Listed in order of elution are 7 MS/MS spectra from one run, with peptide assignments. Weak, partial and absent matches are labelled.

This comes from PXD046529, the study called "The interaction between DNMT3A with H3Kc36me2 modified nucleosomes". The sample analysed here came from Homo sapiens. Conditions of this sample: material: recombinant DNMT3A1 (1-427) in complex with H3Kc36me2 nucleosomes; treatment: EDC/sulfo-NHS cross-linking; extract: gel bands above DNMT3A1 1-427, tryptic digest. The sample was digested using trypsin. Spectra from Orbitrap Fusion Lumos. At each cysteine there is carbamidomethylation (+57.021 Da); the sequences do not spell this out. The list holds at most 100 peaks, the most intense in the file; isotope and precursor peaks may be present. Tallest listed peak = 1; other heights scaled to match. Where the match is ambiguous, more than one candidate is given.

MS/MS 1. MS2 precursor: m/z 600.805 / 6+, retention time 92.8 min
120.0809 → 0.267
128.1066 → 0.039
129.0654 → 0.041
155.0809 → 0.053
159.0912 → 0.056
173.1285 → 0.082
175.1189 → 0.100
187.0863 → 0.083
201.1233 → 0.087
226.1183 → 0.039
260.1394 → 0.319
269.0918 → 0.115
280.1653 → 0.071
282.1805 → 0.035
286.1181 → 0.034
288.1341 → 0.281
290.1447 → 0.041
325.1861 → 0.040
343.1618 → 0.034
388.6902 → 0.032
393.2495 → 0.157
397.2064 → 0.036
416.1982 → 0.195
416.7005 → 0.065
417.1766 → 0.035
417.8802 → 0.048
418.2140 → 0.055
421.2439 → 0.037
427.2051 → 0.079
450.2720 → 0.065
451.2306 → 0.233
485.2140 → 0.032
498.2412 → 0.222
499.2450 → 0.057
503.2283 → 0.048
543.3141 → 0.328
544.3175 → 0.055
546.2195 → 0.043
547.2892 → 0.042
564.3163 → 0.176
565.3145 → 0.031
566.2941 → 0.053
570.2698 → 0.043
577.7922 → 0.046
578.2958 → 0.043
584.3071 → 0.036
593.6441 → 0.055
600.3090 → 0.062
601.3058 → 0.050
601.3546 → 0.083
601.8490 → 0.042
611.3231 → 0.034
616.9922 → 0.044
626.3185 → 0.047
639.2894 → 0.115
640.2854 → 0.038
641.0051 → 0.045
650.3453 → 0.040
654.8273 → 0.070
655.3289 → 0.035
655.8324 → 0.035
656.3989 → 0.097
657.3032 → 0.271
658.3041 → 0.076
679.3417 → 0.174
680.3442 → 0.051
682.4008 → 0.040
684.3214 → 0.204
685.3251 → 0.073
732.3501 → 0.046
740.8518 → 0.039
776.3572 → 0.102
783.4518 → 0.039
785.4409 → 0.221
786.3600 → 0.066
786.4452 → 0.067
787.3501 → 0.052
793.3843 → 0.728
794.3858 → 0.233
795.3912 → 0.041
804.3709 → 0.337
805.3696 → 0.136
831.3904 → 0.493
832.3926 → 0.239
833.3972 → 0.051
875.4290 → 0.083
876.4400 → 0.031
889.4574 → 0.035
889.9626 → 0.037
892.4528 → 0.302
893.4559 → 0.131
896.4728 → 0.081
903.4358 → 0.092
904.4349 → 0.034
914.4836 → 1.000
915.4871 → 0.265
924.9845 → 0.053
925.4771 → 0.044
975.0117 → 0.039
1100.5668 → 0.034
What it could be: {"VTVEHPDKLEEKFPQVAATGDGPD[Dehydrated]IIFWAHDR": "probable, 85%"}
Molecular formula: C164H243N43O49; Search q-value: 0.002
Identified fragments:
ion	m/z
immonium F	120.0809
immonium W	159.0912
a2	173.1285
y1	175.1189
b2	201.1233
b3-H2O	282.1805
y2	290.1447
int PQV	325.1861
y6 2+	416.1982
y6 2+ isotope	416.7005
y10 3+	417.8802
y10 3+ isotope	418.2140
int PD[Dehydrated]II	421.2439
y3	427.2051
y4	498.2412
y4 isotope	499.2450
b5	566.2941
y9 2+	577.7922
y9 2+ isotope	578.2958
y10 2+	626.3185
y11 2+	654.8273
y11 2+ isotope	655.3289
y11 2+ 2nd isotope	655.8324
y5	684.3214
y5 isotope	685.3251
y13 2+	740.8518
y6	831.3904
y6 isotope	832.3926
y6 2nd isotope	833.3972
b15 2+	889.4574
b15 2+ isotope	889.9626
y17-NH3 2+	903.4358

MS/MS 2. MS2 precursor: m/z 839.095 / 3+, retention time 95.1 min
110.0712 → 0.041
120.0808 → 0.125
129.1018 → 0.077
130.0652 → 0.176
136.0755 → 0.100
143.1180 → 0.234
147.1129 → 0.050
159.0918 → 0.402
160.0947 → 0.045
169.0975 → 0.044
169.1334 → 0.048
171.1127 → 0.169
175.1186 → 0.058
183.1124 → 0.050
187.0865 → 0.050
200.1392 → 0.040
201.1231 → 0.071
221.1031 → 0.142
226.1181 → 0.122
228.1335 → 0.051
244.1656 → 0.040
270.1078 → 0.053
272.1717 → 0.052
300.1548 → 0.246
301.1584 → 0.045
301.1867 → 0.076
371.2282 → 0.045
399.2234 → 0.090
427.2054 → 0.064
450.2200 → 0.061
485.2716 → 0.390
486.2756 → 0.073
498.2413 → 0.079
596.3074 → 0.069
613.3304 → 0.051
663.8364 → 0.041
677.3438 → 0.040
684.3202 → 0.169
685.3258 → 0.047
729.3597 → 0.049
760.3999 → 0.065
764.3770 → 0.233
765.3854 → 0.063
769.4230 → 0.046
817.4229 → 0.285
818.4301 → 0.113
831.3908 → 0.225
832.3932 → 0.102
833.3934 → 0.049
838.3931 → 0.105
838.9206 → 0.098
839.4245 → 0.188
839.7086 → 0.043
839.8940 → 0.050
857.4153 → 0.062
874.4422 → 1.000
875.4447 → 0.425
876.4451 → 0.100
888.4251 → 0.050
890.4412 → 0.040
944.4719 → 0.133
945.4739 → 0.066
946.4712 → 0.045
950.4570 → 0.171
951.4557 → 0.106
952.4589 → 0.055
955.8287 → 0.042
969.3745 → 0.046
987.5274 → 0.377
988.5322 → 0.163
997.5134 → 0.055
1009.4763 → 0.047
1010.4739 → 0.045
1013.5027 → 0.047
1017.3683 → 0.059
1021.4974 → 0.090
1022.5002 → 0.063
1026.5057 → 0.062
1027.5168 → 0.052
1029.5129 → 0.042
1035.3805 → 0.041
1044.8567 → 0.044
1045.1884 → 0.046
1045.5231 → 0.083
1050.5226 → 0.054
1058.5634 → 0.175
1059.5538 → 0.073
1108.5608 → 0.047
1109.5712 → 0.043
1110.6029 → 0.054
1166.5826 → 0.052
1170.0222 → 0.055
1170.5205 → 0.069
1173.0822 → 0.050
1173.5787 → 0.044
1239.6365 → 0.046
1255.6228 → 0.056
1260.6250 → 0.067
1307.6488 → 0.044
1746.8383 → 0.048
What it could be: {"AVEVQNKPMIEW[Dioxidation]ALGGFQPSGPK": "probable, 90%"}
Molecular formula: C113H175N29O34S; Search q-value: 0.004
Identified fragments:
ion	m/z
immonium F	120.0808
y1-H2O	129.1018
a2	143.1180
y1	147.1129
immonium W	159.0918
immonium W isotope	160.0947
b2	171.1127
int VQ-CO	200.1392
int QP	226.1181
int VQ	228.1335
y2	244.1656
b3	300.1548
b3 isotope	301.1584
y3	301.1867
a4	371.2282
b4	399.2234
y5	485.2716
y5 isotope	486.2756
y6-NH3	596.3074
y6	613.3304
b12 2+	729.3597
y7	760.3999
b7	769.4230
y8	817.4229
y8 isotope	818.4301
y9-NH3	857.4153
y9	874.4422
y9 isotope	875.4447
y9 2nd isotope	876.4451
y10	987.5274
y10 isotope	988.5322
b9	997.5134
y19-NH3 2+	1050.5226
y11	1058.5634
y20 2+	1108.5608
b10	1110.6029
y21 2+	1173.0822
y21 2+ isotope	1173.5787
b11	1239.6365
y16	1746.8383

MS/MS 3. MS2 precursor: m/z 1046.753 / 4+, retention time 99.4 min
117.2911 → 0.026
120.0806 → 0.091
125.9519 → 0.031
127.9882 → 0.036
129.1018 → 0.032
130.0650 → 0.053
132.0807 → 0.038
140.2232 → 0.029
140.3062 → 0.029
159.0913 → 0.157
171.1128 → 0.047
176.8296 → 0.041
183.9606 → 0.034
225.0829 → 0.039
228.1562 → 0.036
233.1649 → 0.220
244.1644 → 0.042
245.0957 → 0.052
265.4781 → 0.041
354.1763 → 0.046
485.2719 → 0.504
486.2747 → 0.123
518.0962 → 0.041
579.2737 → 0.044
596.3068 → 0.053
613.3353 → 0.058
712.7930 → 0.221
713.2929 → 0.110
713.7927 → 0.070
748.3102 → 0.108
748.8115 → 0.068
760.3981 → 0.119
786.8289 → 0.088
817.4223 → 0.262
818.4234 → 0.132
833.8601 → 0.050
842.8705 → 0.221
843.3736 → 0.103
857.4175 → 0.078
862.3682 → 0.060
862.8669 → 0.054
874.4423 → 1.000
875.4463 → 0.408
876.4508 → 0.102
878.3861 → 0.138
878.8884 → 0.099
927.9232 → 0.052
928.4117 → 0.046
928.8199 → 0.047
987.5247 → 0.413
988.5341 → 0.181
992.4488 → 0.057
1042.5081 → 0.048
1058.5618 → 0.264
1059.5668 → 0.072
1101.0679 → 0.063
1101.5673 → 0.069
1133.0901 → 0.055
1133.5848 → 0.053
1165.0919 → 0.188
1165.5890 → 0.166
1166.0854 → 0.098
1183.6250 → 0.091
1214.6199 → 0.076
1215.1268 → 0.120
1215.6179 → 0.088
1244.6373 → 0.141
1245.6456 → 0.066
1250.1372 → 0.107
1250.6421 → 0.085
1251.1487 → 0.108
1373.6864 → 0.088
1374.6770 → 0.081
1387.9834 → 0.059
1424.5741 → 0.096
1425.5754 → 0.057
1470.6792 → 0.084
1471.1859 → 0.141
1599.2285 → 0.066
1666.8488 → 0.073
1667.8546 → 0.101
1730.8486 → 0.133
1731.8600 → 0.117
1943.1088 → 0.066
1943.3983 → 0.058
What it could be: no confident match

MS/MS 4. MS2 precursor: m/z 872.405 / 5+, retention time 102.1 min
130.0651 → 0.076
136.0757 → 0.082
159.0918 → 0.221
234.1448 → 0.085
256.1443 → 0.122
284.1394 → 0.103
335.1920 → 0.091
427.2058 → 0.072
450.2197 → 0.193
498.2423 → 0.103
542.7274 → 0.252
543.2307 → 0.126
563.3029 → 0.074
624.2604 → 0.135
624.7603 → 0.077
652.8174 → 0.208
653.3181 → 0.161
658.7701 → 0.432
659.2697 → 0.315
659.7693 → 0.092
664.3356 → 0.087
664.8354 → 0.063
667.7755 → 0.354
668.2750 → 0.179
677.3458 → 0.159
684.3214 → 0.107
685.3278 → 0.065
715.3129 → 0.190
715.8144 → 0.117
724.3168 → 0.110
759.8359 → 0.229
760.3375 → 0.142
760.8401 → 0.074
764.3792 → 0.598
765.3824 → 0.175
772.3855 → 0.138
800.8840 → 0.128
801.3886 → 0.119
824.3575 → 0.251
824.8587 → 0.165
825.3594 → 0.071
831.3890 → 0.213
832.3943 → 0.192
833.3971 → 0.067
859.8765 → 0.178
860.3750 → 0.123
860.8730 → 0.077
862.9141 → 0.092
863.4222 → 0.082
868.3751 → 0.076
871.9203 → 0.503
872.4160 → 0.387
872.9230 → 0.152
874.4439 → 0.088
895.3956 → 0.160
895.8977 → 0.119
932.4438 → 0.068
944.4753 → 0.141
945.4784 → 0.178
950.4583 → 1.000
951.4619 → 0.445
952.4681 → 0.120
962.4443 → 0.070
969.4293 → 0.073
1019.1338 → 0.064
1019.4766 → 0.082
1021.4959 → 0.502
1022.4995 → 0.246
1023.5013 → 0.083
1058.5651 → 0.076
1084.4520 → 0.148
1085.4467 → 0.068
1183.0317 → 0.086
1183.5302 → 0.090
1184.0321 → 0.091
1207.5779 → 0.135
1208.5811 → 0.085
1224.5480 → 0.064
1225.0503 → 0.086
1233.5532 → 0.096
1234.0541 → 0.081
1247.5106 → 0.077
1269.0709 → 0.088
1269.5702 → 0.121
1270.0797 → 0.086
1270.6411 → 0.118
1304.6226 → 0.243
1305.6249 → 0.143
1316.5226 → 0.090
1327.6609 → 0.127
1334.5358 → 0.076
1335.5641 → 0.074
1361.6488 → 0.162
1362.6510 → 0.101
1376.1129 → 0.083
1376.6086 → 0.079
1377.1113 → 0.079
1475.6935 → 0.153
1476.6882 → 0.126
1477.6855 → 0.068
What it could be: none found

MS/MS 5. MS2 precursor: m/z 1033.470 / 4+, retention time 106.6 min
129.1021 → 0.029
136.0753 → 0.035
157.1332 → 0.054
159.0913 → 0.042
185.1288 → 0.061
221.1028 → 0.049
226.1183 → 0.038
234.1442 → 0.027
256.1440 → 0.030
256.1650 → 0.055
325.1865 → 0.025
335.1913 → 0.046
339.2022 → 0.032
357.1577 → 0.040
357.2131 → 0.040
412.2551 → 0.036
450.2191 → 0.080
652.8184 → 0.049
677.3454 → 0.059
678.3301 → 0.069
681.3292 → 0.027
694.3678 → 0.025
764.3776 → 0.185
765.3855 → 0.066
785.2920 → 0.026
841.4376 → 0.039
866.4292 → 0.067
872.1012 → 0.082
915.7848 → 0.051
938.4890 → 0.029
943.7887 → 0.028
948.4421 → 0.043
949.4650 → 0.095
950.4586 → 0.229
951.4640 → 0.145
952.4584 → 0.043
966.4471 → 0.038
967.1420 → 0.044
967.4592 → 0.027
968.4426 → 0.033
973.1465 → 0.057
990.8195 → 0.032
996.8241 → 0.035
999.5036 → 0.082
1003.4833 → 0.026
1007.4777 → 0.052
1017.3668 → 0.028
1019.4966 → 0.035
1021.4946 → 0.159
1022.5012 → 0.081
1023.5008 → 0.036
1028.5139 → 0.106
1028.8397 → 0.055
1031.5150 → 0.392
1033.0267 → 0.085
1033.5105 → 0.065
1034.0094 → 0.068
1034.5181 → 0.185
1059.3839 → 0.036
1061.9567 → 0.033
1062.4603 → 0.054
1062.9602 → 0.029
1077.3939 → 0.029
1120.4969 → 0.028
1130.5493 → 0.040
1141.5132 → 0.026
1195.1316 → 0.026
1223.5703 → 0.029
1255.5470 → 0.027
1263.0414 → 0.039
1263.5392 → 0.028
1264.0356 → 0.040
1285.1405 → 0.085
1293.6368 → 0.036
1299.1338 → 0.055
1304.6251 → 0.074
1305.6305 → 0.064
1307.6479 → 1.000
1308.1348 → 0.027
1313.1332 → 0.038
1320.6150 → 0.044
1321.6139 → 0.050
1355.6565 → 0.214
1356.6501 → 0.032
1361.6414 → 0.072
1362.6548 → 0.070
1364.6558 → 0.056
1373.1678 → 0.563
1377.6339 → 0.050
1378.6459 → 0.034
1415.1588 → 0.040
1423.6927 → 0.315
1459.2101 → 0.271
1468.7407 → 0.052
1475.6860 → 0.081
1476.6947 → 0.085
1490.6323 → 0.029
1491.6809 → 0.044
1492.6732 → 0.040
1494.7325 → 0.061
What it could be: unknown

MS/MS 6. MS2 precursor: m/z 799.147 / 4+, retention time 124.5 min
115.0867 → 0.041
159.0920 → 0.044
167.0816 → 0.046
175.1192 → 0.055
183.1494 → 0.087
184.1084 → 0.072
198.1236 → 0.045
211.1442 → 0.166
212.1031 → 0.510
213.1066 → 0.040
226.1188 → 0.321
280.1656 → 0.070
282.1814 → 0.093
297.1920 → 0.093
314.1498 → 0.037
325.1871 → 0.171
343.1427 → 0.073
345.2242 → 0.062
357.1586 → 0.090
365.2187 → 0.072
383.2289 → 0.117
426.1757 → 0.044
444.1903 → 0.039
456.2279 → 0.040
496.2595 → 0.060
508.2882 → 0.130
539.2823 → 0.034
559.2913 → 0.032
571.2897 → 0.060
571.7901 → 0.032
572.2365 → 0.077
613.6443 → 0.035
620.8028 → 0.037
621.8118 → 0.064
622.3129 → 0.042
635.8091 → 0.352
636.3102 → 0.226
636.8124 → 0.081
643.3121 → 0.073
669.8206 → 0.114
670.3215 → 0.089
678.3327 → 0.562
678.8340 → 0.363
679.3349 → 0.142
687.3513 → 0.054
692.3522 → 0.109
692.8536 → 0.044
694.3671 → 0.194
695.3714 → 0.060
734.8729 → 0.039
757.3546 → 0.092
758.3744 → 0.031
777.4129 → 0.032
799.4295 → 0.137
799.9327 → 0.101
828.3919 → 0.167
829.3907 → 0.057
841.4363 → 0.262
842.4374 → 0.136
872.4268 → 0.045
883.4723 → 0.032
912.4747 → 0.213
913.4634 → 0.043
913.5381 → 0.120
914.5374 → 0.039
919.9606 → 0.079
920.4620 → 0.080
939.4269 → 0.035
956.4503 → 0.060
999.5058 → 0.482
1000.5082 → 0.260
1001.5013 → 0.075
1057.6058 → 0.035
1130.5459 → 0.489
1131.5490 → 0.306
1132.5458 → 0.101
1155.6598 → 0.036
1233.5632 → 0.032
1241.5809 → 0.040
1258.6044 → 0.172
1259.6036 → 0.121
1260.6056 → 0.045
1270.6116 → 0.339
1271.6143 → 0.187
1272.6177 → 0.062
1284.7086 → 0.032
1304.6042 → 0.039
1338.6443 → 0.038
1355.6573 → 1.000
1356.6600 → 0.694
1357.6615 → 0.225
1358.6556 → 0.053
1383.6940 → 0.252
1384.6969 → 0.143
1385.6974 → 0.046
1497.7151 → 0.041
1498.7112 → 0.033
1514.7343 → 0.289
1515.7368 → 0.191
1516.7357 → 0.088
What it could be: {"[Delta:H(2)C(2)]-IAATMENAQKGEIMPNIPQMSAFWYAVR": "probable, 85%"}
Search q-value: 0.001
Identified fragments:
ion	m/z
immonium W	159.0920
y1	175.1192
a2	183.1494
int PN-CO	184.1084
int PQ-CO	198.1236
b2	211.1442
int PN	212.1031
int PN isotope	213.1066
int PQ	226.1188
b3	282.1814
int PNI	325.1871
int MPN	343.1427
y3	345.2242
int PQM	357.1586
b4-H2O	365.2187
b4	383.2289
int PQMS	444.1903
int IMPN	456.2279
b5-H2O	496.2595
y4	508.2882
b11 2+	571.2897
b11 2+ isotope	571.7901
y10-H2O 2+	620.8028
b12 2+	635.8091
b12 2+ isotope	636.3102
b12 2+ 2nd isotope	636.8124
b6	643.3121
y11-NH3 2+	669.8206
y11-NH3 2+ isotope	670.3215
y11 2+	678.3327
y11 2+ isotope	678.8340
y11 2+ 2nd isotope	679.3349
b13 2+	692.3522
b13 2+ isotope	692.8536
y5	694.3671
y5 isotope	695.3714
y12 2+	734.8729
b7	757.3546
b8	828.3919
b8 isotope	829.3907
y6	841.4363
y6 isotope	842.4374
y7	912.4747
b17 2+	919.9606
b17 2+ isotope	920.4620
b9-NH3	939.4269
b9	956.4503
y8	999.5058
y8 isotope	1000.5082
y9	1130.5459
y9 isotope	1131.5490
y9 2nd isotope	1132.5458
y10-NH3	1241.5809
y10	1258.6044
y10 isotope	1259.6036
y10 2nd isotope	1260.6056
b12	1270.6116
b12 isotope	1271.6143
b12 2nd isotope	1272.6177
y11	1355.6573
y11 isotope	1356.6600
y11 2nd isotope	1357.6615
y11 3rd isotope	1358.6556
b13	1383.6940
b13 isotope	1384.6969
b13 2nd isotope	1385.6974
b14-NH3	1497.7151
b14-NH3 isotope	1498.7112
b14	1514.7343
b14 isotope	1515.7368
b14 2nd isotope	1516.7357

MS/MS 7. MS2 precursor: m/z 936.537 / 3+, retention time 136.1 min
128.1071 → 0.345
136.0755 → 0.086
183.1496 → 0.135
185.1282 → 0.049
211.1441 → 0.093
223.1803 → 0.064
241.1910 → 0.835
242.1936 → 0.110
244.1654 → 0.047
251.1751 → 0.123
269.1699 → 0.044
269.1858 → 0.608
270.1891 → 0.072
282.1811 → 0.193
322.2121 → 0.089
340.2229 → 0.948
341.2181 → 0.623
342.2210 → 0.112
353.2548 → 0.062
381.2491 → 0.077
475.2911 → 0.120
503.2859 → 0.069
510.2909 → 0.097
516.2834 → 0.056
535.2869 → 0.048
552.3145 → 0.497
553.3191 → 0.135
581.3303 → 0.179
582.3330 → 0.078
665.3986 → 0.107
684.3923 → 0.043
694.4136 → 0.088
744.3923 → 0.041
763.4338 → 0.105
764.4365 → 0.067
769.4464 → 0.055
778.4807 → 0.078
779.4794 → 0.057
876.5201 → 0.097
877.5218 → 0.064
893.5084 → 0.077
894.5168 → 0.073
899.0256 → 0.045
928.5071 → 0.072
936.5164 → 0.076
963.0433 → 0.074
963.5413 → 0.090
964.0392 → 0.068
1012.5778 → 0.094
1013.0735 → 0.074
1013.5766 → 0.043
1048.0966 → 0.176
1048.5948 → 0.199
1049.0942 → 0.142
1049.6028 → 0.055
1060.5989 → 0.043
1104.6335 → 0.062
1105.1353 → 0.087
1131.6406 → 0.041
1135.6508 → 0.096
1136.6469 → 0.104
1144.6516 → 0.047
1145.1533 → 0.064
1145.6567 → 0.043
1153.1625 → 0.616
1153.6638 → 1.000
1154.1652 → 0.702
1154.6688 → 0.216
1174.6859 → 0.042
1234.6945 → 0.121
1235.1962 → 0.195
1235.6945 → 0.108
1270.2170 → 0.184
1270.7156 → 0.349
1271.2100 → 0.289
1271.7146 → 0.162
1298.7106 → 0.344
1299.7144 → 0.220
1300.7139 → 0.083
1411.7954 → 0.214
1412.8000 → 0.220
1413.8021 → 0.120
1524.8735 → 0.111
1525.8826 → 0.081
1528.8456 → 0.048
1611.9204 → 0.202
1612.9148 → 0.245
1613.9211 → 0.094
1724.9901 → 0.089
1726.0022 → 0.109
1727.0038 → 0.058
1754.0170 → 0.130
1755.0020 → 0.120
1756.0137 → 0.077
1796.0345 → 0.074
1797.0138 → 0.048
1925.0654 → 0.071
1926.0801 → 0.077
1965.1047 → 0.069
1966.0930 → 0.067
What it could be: {"[Acetyl]-LIAYPIAVEALSLIYNKDLLPNPPK": "likely, 70%"}
Identified fragments:
ion	m/z
a1	128.1071
immonium Y	136.0755
int PI-CO	183.1496
int IA	185.1282
int PI	211.1441
a2	241.1910
a2 isotope	242.1936
y2	244.1654
b2-H2O	251.1751
b2	269.1858
b2 isotope	270.1891
int PIA	282.1811
b3-H2O	322.2121
b3	340.2229
y3	341.2181
y3 isotope	342.2210
int PIAV	381.2491
a4	475.2911
b4	503.2859
int PIAVE	510.2909
y5-NH3	535.2869
y5	552.3145
y5 isotope	553.3191
int PIAVEA	581.3303
int PIAVEA isotope	582.3330
y6	665.3986
y7	778.4807
y7 isotope	779.4794
y8	893.5084
y8 isotope	894.5168
y17 2+	963.0433
y17 2+ isotope	963.5413
y17 2+ 2nd isotope	964.0392
b9	1012.5778
b9 isotope	1013.5766
y19 2+	1048.0966
y19 2+ isotope	1048.5948
y19 2+ 2nd isotope	1049.0942
y19 2+ 3rd isotope	1049.6028
y20 2+	1104.6335
y20 2+ isotope	1105.1353
y10	1135.6508
y10 isotope	1136.6469
y21-NH3 2+	1144.6516
y21-NH3 2+ isotope	1145.1533
y21-NH3 2+ 2nd isotope	1145.6567
y21 2+	1153.1625
y21 2+ isotope	1153.6638
y21 2+ 2nd isotope	1154.1652
y21 2+ 3rd isotope	1154.6688
y22 2+	1234.6945
y22 2+ isotope	1235.1962
y22 2+ 2nd isotope	1235.6945
y23 2+	1270.2170
y23 2+ isotope	1270.7156
y23 2+ 2nd isotope	1271.2100
y23 2+ 3rd isotope	1271.7146
y11	1298.7106
y11 isotope	1299.7144
y11 2nd isotope	1300.7139
y12	1411.7954
y12 isotope	1412.8000
y12 2nd isotope	1413.8021
y13	1524.8735
y13 isotope	1525.8826
y14	1611.9204
y14 isotope	1612.9148
y14 2nd isotope	1613.9211
y15	1724.9901
y15 isotope	1726.0022
y15 2nd isotope	1727.0038
y16	1796.0345
y17	1925.0654
y17 isotope	1926.0801